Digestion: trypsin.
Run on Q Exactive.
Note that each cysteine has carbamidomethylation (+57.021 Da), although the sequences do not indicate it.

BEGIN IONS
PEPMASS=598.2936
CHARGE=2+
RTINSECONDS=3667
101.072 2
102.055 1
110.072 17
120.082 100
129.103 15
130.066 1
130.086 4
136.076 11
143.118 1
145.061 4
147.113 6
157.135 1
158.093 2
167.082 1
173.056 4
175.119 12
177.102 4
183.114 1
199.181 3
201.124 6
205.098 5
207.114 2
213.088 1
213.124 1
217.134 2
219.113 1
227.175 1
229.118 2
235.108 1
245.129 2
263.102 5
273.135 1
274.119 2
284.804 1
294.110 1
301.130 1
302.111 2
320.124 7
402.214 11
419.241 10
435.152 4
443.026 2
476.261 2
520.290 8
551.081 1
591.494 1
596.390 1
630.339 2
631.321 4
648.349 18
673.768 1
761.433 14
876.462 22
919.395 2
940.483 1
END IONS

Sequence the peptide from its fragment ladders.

Precursor m/z 598.2936 at 2+ works out to 1194.573 Da neutral mass.

Reading the y ions from the C-terminus, with water plus a proton (19.018) as the start:
y1 175.119: +156.101 = R
y3 419.241: +244.122 = maybe F + P, or L/I + M; order not shown
y4 520.290: +101.049 = T
y5 648.349: +128.059 = Q
y6 761.433: +113.084 = L/I
y7 876.462: +115.029 = D
Beyond the last y ion, up to the whole peptide (MH+): 319.12 = a gap, left open

We read the b series from the N-terminus, starting from a proton (1.007):
b2 173.056: +172.049 = maybe D + G; order not shown
b3 320.124: +147.068 = F
b4 435.152: +115.028 = D

Sequence with mass gaps: [172.049]FDLQT[244.122]R. Each L may be isoleucine.

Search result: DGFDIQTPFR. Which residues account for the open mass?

172.049 = DG (calculated 172.048)
244.122 = PF (calculated 244.121)
Whole peptide: calculated 1194.567 Da, measured 1194.573.

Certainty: very high, 99%
Ions assigned: 101.072 -> Imm-Q; 120.082 -> Imm-F; 145.061 -> a2; 158.093 -> y1-NH3; 173.056 -> b2; 175.119 -> y1; 177.102 -> internal GF-CO; 201.124 -> internal DI-CO; 205.098 -> internal GF; 217.134 -> internal PF-CO; 229.118 -> internal DI; 235.108 -> internal FD-CO; 245.129 -> internal PF; 263.102 -> internal FD; 302.111 -> b3-H2O; 320.124 -> b3; 402.214 -> y3-NH3; 419.241 -> y3; 435.152 -> b4; 520.290 -> y4; 630.339 -> y5-H2O; 631.321 -> y5-NH3; 648.349 -> y5; 761.433 -> y6; 876.462 -> y7